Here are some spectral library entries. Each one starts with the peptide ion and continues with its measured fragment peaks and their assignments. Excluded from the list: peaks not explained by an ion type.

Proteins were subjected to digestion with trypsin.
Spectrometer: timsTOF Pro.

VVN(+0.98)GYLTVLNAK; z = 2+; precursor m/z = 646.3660
336.119 4 int N(+0.98)GY
371.191 4 b4
449.201 10 int N(+0.98)GYL
544.336 4 y5
596.825 4 y11++
758.478 10 y7
904.505 7 y8-NH3
960.528 5 b9
978.560 8 y9
1075.568 5 y10-H2O
1093.582 100 y10
1145.610 4 b11
1192.637 5 y11
Probability correct: 0.99